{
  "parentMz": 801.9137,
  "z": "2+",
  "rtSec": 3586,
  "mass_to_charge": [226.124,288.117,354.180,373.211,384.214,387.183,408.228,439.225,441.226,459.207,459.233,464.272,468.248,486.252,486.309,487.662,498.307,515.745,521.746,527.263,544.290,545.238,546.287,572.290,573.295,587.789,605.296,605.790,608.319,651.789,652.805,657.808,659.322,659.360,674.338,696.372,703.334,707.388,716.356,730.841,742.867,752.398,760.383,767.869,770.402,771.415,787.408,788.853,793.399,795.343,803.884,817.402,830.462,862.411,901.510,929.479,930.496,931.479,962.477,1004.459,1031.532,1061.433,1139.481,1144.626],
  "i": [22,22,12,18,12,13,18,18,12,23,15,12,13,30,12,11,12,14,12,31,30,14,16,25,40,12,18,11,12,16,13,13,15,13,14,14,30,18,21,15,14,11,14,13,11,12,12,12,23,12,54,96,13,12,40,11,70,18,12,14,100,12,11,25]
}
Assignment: LGC[+71.0371]NITISEDITPR (0.90)
Mods: propionamide on C3 | Molecular formula: C67H115N19O24S | Error: +2.8 ppm | Intensity explained: 29% | Source protein: AMSH-like protease (STAMBPL1, Q96FJ0) | Measured neutral mass: 1601.813 Da | Stretches of unproven order: L1-N4, S8-D10, I11-R14
Marked peaks: {"y4": 486.309, "y7": 817.402, "y8": 930.496, "y9": 1031.532, "y10": 1144.626, "b4": 459.207, "b5": 572.290, "parent-NH3²⁺": 793.399}

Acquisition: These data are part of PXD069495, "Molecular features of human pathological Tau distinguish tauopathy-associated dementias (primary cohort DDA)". The origin of the sample is Homo sapiens. Recorded for this sample: material: cerebral cortex; clinical group: chronic traumatic encephalopathy; extract: sarkosyl-insoluble fraction. Digestion protease: trypsin. The measurements were made on timsTOF Pro.